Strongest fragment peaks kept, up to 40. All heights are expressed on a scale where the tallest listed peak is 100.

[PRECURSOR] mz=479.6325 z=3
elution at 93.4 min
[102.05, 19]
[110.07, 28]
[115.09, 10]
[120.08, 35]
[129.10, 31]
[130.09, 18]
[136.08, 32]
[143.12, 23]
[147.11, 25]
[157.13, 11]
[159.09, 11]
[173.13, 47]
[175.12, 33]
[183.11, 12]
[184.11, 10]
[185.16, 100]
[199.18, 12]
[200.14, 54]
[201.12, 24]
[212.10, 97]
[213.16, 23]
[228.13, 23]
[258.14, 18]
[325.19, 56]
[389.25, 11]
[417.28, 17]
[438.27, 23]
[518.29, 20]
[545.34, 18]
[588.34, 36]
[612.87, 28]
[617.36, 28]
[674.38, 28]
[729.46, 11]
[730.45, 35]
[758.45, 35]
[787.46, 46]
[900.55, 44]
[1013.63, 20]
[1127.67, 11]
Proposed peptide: IVPNILLEQGK[Methyl]AK
Conf.: very likely
PTMs: methylation on K11 | Chemical formula: C66H117N17O18 | Calculated monoisotopic mass: 1435.8762 Da | Precursor error: -0.4 ppm | Matched intensity: 50% | Residues whose order the peaks leave open: I1-V2, G10-A12
Fragment ions: a2 = 185.16, internal PNI = 325.19, y2-H2O = 200.14, y7 = 787.46, y8 = 900.55, y1-H2O = 129.10, y6 = 674.38, y11^2 = 612.87, y1 = 147.11, y2-NH3 = 201.12, b2 = 213.16, internal PNIL = 438.27, y9 = 1013.63, Imm-E = 102.05, y1-NH3 = 130.09, y5 = 545.34, y4 = 417.28, y10 = 1127.67

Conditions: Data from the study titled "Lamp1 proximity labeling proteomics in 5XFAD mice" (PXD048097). organism=Mus musculus. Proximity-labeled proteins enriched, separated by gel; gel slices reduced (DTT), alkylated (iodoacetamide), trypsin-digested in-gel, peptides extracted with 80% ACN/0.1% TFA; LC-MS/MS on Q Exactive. Sample conditions: treatment: proximity labeling with Lamp1 bait. The sample was digested using trypsin. MS/MS on Q Exactive, fragmentation by HCD.